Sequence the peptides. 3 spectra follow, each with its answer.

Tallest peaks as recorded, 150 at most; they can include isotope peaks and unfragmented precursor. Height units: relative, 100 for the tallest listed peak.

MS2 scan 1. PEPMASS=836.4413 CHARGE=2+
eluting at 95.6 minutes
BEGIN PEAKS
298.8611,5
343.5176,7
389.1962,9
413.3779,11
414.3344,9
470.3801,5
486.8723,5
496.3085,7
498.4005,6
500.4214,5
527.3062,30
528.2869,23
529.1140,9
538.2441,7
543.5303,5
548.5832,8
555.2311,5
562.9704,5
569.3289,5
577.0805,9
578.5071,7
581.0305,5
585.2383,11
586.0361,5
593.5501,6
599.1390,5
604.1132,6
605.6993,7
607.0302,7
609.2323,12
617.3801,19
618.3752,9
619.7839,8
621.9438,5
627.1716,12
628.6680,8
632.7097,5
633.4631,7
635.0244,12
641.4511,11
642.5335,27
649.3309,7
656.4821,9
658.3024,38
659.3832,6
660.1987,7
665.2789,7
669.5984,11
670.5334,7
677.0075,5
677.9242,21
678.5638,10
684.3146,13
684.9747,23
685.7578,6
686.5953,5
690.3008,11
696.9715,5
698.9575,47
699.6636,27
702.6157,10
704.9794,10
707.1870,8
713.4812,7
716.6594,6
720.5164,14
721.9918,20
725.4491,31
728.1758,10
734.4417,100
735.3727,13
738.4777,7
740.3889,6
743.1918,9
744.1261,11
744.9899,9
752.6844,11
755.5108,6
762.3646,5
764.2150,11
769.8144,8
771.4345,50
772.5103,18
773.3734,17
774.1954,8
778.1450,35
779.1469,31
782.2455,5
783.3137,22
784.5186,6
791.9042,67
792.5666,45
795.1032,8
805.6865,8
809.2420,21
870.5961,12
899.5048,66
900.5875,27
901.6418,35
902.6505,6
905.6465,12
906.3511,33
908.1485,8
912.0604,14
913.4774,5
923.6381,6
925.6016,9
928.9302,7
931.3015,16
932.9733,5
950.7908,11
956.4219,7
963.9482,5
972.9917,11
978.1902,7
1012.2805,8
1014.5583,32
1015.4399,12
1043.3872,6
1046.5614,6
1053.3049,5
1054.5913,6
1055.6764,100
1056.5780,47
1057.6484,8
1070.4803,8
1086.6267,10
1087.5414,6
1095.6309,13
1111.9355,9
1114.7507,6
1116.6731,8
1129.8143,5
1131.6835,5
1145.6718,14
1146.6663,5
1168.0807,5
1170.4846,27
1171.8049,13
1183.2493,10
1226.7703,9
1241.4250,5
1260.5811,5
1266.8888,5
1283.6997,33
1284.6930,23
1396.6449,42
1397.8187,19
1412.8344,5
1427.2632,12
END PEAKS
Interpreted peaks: y(4)+ = 389.1962, b(5)+ = 527.3062, b(10)++ = 528.2869, b(7)+ = 771.4345, y(8)+ = 773.3734, b(15)++ = 791.9042, b(8)+ = 899.5048, y(10)+ = 1014.5583, b(12)+ = 1283.6997, b(12)+ iso1 = 1284.6930
Peptide candidates:
- DARALMLQGVDLLADA (0.90)

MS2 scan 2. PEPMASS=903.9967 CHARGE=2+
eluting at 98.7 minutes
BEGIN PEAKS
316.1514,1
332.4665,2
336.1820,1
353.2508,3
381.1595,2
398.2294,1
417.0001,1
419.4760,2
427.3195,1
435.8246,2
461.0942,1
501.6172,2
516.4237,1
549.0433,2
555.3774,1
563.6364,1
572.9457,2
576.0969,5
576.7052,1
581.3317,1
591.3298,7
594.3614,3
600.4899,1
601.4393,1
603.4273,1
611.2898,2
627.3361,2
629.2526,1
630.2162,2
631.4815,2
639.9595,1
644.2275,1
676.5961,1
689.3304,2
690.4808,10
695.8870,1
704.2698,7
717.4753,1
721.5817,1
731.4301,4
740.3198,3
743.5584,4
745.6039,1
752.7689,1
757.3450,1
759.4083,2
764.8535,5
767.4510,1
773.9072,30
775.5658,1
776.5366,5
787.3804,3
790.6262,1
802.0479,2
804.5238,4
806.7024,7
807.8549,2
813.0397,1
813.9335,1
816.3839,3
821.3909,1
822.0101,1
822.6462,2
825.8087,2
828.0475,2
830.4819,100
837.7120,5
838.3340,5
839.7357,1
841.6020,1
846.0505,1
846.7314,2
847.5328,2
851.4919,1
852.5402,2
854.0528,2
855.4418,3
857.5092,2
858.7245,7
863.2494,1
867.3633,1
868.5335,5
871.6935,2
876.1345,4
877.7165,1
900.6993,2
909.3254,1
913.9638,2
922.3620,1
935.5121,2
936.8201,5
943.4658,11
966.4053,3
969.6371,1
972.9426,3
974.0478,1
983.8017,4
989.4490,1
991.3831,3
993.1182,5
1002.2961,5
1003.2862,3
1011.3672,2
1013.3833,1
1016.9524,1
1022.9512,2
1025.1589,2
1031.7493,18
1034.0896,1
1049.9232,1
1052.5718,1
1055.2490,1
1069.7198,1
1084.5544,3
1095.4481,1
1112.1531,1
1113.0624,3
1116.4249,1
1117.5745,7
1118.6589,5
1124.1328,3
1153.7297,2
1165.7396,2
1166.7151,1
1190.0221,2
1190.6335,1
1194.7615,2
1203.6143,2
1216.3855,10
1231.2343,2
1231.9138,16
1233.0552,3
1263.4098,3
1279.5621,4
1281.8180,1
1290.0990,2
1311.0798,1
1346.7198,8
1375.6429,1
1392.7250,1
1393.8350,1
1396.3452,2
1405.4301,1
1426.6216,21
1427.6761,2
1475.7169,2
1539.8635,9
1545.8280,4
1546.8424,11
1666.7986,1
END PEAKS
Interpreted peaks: y(6)+ = 689.3304, b(7)+ = 690.4808, b(8)+ = 804.5238, y(10)+ = 1117.5745, b(11)+ = 1118.6589, b(13)+ = 1346.7198, y(14)+ = 1539.8635, b(15)+ = 1546.8424
Peptide candidates:
- GPILPIVNVQSLDEAIE (0.90)

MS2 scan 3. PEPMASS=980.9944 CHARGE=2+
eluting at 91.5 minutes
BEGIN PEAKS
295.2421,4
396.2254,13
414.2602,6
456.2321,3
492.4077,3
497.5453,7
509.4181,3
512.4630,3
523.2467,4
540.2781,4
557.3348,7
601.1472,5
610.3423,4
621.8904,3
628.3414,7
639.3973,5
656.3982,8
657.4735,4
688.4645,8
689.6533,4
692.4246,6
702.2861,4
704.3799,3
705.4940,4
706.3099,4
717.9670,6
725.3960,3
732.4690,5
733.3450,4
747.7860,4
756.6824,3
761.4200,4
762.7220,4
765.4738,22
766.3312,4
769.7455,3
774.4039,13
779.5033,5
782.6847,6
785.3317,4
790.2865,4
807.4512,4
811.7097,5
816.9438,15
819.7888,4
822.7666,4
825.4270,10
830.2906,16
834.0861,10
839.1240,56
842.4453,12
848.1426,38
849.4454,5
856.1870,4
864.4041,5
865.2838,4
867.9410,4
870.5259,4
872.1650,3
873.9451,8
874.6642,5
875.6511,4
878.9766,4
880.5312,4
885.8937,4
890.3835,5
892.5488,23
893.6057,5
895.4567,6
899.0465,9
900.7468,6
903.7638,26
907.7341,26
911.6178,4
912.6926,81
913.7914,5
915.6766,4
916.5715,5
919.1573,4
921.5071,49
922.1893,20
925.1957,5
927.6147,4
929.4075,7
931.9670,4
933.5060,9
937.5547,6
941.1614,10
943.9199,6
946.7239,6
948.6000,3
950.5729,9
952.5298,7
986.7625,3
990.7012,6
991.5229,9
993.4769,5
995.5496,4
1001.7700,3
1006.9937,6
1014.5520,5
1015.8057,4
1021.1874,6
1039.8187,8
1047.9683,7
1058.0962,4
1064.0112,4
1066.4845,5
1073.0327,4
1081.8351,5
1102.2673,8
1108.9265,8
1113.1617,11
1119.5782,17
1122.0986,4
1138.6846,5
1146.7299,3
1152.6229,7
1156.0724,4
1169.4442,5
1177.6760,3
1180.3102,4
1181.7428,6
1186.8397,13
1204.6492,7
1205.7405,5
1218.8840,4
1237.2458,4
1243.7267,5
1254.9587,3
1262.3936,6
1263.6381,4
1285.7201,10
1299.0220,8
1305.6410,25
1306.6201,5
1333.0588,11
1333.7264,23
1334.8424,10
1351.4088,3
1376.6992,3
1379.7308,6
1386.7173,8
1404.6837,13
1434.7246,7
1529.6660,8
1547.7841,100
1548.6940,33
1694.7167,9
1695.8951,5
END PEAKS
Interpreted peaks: y(5)-H2O+ = 610.3423, y(5)+ = 628.3414, b(13)++ = 774.4039, b(7)-NH3+ = 825.4270, b(7)+ = 842.4453, b(15)++ = 921.5071, y(8)-H2O+ = 1014.5520, y(9)+ = 1119.5782, b(10)+ = 1204.6492, y(10)+ = 1305.6410, y(11)-H2O+ = 1386.7173, y(11)+ = 1404.6837, b(12)+ = 1434.7246, b(13)+ = 1547.7841
Peptide candidates:
- TNQNVVWSKFETIFFT (0.90)

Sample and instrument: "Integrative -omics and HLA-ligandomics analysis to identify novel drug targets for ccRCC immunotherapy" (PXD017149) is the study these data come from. The origin of the sample is Homo sapiens. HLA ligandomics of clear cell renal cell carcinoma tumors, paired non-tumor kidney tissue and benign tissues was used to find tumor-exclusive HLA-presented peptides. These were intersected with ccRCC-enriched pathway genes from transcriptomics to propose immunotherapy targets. Recorded for this sample: material: tumor tissue; clinical group: clear cell renal cell carcinoma; extract: HLA class II peptides (Tü39 and L243 immunoprecipitation). Data were acquired on peptides that had not been treated with a protease. Data were collected with CID fragmentation on LTQ Orbitrap.